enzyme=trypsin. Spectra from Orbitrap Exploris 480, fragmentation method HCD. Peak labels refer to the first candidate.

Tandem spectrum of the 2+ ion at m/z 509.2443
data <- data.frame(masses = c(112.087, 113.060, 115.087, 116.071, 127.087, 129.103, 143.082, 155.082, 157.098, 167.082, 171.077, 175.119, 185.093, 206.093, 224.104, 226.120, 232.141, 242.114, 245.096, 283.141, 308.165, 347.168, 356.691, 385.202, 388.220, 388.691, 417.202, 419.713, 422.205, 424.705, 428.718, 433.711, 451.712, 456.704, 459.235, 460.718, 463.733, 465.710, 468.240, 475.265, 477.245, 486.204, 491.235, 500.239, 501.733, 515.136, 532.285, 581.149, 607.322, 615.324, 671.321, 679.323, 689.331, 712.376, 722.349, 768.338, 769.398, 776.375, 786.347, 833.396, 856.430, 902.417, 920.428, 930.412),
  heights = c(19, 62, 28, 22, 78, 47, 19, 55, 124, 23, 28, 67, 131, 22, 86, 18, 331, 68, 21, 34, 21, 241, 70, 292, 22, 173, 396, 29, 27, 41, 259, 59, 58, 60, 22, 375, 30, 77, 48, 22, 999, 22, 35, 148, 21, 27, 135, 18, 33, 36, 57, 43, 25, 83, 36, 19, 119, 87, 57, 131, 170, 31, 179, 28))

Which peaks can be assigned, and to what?
175.119,y1
232.141,y2
347.168,y3
475.265,y4
532.285,y5
679.323,y6
776.375,y7
388.691,y7 2+
833.396,y8
417.202,y8 2+
920.428,y9
460.718,y9 2+
185.093,b2
242.114,b3
486.204,b5
671.321,b7
786.347,b8
615.324,y6-CH4SO
712.376,y7-CH4SO
356.691,y7-CH4SO 2+
769.398,y8-CH4SO
385.202,y8-CH4SO 2+
856.430,y9-CH4SO
902.417,y9-H2O
428.718,y9-CH4SO 2+
451.712,y9-H2O 2+
167.082,b2-H2O
224.104,b3-H2O
422.205,b5-CH4SO
607.322,b7-CH4SO
722.349,b8-CH4SO
768.338,b8-H2O
157.098,a2
477.245,parent-CH4SO 2+
500.239,parent-H2O 2+
127.087,int. GP-CO
155.082,int. GP
245.096,int. PM[+15.9949]
112.087,immonium R-NH3

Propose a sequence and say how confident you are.
PSGPM[+15.9949]GKDGR (98%)

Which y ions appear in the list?
y1, y2, y3, y4, y5, y6, y7, y8 and y9.

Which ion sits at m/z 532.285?
m/z 532.285 represents y5, namely the last 5 residues (GKDGR), charge 1+.

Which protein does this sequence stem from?
Collagen type I alpha 2 chain (COL1A2, A0A8C8XMR9, Panthera leo), residues 1059 to 1068; the same sequence is also encoded elsewhere (other genes: 1).

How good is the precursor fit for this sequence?
The calculated m/z is 509.2427, so the error is +3.1 ppm.